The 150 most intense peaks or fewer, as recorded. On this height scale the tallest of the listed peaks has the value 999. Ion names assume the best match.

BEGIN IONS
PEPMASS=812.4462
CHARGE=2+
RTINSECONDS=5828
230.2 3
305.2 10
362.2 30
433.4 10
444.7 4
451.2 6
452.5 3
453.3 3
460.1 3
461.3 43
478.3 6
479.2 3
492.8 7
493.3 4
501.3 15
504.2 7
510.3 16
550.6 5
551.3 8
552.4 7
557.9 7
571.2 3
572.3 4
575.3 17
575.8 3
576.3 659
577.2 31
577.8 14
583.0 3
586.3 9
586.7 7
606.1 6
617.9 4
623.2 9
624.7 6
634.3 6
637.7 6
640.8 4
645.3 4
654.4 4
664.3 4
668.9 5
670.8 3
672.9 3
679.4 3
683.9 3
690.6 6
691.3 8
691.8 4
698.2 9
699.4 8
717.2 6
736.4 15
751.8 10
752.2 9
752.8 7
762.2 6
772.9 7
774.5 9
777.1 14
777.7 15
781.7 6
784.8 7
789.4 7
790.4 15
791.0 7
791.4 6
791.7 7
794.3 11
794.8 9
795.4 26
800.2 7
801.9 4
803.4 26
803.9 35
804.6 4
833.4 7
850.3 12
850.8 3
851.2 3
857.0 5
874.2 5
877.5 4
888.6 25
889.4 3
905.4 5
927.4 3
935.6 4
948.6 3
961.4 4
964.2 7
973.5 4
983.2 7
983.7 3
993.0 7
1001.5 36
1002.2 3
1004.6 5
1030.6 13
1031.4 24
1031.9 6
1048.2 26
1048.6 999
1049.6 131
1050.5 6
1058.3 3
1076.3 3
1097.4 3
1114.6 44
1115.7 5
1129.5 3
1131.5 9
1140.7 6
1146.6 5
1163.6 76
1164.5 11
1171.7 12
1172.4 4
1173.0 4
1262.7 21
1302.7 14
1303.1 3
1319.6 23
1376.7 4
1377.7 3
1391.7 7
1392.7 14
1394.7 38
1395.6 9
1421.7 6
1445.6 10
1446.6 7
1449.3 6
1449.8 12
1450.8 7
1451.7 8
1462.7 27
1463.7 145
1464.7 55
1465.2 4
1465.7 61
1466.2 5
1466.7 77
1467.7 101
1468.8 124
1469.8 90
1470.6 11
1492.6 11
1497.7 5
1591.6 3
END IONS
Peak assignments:
1048.6,y9
1163.6,y10
1262.7,y11
362.2,b1
461.3,b2
576.3,b3
888.6,b6
1001.5,b7
1114.6,b8
1031.4,y9-NH3
803.4,precursor-H2O 2+
577.2,b3 iso1
889.4,b6 iso1
1049.6,y9 iso1
1115.7,b8 iso1
1164.5,y10 iso1
Candidate: [+304.2071]-GVDPTNLLGMFR
Confidence: 99%
Close rivals: -
Precursor mass error: +0.2 ppm | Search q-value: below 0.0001 | Precursor neutral mass: 1622.878 Da

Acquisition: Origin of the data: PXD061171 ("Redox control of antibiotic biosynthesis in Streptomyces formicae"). This sample is of Streptomyces formicae origin. The protease used was trypsin. Acquisition: CID on Orbitrap Eclipse. Fragments were measured at unit resolution, so match them within 0.5 m/z.